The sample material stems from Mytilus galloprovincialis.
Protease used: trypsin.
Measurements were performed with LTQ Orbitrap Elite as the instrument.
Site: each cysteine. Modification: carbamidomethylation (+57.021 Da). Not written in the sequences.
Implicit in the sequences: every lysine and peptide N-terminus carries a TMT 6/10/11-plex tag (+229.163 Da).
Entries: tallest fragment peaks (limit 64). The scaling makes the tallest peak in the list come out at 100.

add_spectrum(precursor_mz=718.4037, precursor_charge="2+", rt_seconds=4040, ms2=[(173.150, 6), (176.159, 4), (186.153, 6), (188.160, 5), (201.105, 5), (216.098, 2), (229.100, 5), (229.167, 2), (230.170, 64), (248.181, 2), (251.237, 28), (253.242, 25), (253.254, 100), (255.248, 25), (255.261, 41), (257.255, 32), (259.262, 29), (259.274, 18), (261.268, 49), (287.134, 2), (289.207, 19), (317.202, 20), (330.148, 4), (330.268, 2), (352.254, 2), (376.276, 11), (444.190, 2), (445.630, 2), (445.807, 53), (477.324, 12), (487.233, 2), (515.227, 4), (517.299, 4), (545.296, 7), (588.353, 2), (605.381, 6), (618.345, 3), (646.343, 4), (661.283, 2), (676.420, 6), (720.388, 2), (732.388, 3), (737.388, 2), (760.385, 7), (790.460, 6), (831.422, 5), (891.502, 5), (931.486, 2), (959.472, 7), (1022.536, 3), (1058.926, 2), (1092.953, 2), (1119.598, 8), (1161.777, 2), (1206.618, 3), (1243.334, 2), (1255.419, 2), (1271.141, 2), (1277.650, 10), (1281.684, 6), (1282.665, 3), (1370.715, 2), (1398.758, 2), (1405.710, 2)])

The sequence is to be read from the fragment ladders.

Precursor (2+) at m/z 718.4037: neutral mass 1434.793 Da.

Series: y; read from: C-terminus; start: water plus a proton (19.018):
y1 376.276: +357.258 = K(+229.16)
y2 477.324: +101.048 = T
y3 605.381: +128.057 = Q
y4 676.420: +71.039 = A
y5 790.460: +114.040 = N
y6 891.502: +101.042 = T
y8 1119.598: +228.096 = a gap that may be D + L/I, or E + V, or M + P, or N + N (this step gives no order)
Subtracting the last y ion from MH+: 316.20 = S with the terminal +229.16

b series, N-terminal end first, starting from the mass of a proton (1.007):
b1 317.202: +316.195 = S with the terminal +229.16
b3 545.296: +228.094 = a gap that may be D + L/I, or E + V, or M + P, or N + N (this step gives no order)
b4 646.343: +101.047 = T
b5 760.385: +114.042 = N
b6 831.422: +71.037 = A
Step from the last b ion to MH+ less water: 586.37 = a gap (residues unknown)

These steps get as far as S[228.094]TNAQTK, leaving the gaps open.

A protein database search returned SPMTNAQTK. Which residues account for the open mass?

PM accounts for the 228.094 gap (calc. 228.093).
Peptide mass: 1434.791 Da (calculated).

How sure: 0.99
Ions assigned: 230.170 [intact tag]; 289.207 [a(1)]; 317.202 [b(1)]; 376.276 [y(1)]; 477.324 [y(2)]; 517.299 [a(3)]; 545.296 [b(3)]; 588.353 [y(3)-NH3]; 605.381 [y(3)]; 618.345 [a(4)]; 646.343 [b(4)]; 676.420 [y(4)]; 732.388 [a(5)]; 760.385 [b(5)]; 790.460 [y(5)]; 831.422 [b(6)]; 891.502 [y(6)]; 1119.598 [y(8)]